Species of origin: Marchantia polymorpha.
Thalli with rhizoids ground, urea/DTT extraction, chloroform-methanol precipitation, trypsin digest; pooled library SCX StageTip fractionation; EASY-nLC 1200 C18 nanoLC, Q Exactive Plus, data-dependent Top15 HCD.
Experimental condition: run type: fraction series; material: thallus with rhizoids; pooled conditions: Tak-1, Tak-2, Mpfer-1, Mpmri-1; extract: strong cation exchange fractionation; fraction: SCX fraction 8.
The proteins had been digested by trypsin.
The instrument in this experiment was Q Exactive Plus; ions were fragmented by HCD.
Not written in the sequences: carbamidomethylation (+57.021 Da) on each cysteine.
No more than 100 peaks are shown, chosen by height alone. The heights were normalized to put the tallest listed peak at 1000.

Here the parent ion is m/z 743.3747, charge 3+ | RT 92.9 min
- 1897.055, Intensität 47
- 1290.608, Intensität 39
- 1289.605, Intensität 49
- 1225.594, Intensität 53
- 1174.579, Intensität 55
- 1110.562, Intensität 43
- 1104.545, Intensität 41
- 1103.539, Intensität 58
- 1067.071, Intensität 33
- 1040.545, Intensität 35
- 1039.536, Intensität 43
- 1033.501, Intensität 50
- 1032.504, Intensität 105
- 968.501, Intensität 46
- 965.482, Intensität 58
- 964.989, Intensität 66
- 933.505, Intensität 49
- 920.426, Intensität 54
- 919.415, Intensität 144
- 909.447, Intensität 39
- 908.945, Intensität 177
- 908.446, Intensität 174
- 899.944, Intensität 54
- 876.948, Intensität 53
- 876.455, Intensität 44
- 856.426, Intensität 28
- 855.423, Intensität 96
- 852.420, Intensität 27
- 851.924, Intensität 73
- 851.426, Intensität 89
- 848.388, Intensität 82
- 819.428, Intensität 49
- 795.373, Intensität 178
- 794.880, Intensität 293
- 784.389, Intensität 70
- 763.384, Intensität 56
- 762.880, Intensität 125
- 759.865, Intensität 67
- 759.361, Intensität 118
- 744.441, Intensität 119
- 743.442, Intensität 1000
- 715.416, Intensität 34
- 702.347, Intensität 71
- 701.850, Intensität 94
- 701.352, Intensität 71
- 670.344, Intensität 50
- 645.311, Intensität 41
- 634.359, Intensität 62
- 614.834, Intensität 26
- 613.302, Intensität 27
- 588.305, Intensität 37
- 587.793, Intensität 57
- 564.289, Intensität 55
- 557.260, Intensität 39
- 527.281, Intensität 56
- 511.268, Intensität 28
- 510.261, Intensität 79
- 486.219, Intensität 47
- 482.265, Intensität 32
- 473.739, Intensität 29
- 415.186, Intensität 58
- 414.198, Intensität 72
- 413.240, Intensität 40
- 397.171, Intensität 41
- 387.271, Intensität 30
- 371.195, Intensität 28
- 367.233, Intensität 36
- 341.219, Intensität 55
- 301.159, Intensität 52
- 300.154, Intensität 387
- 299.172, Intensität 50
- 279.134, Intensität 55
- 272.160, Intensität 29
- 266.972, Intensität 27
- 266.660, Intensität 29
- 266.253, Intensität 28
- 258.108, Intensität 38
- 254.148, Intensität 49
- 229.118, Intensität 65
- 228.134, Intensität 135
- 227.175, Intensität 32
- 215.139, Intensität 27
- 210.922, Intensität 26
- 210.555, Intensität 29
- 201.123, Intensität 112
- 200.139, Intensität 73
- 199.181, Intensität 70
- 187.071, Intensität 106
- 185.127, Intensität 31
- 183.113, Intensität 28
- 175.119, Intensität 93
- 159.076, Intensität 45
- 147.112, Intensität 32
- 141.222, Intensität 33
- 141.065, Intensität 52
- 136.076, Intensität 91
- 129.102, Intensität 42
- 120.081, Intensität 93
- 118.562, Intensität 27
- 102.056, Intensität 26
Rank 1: ADLLNLADLDAALAM[Oxidation]HNQFR
How sure: confident, 99%
Mods: oxidation on M15 | Monoisotopic mass: 2227.1056 Da | Error: -1.5 ppm | Intensity explained: 63% | Bond coverage: 16 of 19 | Precursor neutral mass: 2227.102 Da
Interpreted peaks:
mz,ion
120.081,imm. F
159.076,a2
175.119,y1
185.127,internal LA
187.071,b2
199.181,internal LL-CO
200.139,internal LN-CO
201.123,internal DL-CO
227.175,internal LL
228.134,internal LN
229.118,internal DL
258.108,internal DAA
272.160,a3
299.172,internal NLA
300.154,b3
301.159,b3 iso1
341.219,internal LLN
371.195,internal LDAA
413.240,b4
414.198,internal NLAD
415.186,internal ADLD
510.261,b5-NH3
511.268,b5-NH3 iso1
527.281,b5
564.289,y4
587.793,y10^2+
645.311,y11^2+
701.352,y5
701.850,y12^2+
702.347,y12^2+ iso1
759.361,y13^2+
759.865,y13^2+ iso1
762.880,y14-CH4SO^2+
763.384,y14-CH4SO^2+ iso1
784.389,y6-CH4SO
794.880,y14^2+
819.428,y15-CH4SO^2+
848.388,y6
851.426,y15^2+
851.924,y15^2+ iso1
852.420,y15^2+ iso2
855.423,y7-CH4SO
856.426,y7-CH4SO iso1
899.944,y16-NH3^2+
908.446,y16^2+
908.945,y16^2+ iso1
909.447,y16^2+ iso2
919.415,y7
964.989,y17^2+
965.482,y17^2+ iso1
968.501,y8-CH4SO
1032.504,y8
1033.501,y8 iso1
1039.536,y9-CH4SO
1040.545,y9-CH4SO iso1
1103.539,y9
1104.545,y9 iso1
1174.579,y10
1289.605,y11
1290.608,y11 iso1